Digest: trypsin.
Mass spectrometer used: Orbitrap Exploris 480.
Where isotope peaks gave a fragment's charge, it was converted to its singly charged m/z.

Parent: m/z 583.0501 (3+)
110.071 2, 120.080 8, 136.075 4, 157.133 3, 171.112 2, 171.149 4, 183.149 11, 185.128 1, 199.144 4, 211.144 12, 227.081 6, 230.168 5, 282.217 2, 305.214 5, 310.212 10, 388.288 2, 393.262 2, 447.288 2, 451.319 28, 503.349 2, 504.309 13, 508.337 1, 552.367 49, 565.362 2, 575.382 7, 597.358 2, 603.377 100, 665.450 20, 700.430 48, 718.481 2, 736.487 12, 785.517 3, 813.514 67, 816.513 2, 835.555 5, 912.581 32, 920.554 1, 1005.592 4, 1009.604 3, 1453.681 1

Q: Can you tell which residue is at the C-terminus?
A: Lysine (K).

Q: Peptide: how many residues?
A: Residue count: 12.

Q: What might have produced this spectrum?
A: [TMTpro]-AAGVPIVVAITK[TMTpro] 99%

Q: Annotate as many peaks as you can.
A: int. AI-CO 157.13, int. VA 171.11, int. VV-CO 171.15, int. PI-CO 183.15, int. AI 185.13, int. VV 199.14, int. PI 211.14, cleaved tag 305.21, int. VPI 310.21, b2 447.29, y1 451.32, b3 504.31, y2 552.37, a4 575.38, b4 603.38, y3 665.45, b5 700.43, y4-H2O 718.48, y4 736.49, a6 785.52, b6 813.51, y5 835.56, b7 912.58